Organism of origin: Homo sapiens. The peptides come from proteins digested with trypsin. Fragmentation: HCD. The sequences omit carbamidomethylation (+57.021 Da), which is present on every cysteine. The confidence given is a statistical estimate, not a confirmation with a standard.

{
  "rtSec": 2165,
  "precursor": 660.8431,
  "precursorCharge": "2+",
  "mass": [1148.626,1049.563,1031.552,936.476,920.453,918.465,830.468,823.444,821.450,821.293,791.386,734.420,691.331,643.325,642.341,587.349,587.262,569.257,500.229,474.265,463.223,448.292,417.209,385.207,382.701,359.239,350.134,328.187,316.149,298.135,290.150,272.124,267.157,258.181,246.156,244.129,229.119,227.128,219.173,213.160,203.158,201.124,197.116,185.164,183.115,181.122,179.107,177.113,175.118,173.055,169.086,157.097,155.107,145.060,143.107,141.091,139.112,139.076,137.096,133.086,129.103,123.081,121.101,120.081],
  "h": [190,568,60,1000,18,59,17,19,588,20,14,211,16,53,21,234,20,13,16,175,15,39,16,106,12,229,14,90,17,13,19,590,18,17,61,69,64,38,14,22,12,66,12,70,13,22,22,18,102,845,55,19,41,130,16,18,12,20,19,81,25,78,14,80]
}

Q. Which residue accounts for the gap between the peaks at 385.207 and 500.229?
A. gap=115.022; residue=aspartate (D); residue mass=115.027

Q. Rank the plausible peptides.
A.
1. [+43.0058]-EVLDSFLDLAR	0.99

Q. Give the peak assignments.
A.
120.081  imm(F)
145.060  a1
173.055  b1
175.118  y1
185.164  int(VL-CO)
201.124  int(LD-CO)
213.160  int(VL)
229.119  int(LD)
244.129  a2
246.156  y2
272.124  b2
316.149  int(LDS)
328.187  int(VLD)
350.134  int(DSF)
359.239  y3
385.207  b3
474.265  y4
500.229  b4
569.257  b5-H2O
587.262  b5
587.349  y5
734.420  y6
821.450  y7
918.465  y8-H2O
936.476  y8
1031.552  y9-H2O
1049.563  y9
1148.626  y10